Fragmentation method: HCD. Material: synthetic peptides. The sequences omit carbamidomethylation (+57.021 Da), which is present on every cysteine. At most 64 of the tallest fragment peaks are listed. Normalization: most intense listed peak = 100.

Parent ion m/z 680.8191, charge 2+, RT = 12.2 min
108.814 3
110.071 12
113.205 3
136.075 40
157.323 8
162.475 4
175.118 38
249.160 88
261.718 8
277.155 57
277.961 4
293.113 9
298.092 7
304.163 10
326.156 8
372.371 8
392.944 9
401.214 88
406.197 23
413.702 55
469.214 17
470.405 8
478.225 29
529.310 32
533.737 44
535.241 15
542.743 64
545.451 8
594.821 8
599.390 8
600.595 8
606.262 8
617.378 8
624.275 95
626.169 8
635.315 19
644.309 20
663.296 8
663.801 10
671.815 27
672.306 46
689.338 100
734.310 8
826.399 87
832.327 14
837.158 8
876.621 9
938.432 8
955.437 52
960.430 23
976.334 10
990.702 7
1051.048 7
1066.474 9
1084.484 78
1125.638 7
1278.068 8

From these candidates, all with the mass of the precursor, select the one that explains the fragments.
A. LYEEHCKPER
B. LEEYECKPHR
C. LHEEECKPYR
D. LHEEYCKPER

(A)

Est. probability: 0.99
Matched peaks: imm(H) 110.071; imm(Y) 136.075; y1 175.118; a2 249.160; b2 277.155; int YE 293.113; y2 304.163; y3 401.214; b3 406.197; y6^2+ 413.702; y7-18^2+ 469.214; y7^2+ 478.225; y4 529.310; y8-18^2+ 533.737; b4 535.241; y8^2+ 542.743; y9^2+ 624.275; prec-18^2+ 671.815; b5 672.306; y5 689.338; y6 826.399; b6 832.327; y7 955.437; b7 960.430; y8-18 1066.474; y8 1084.484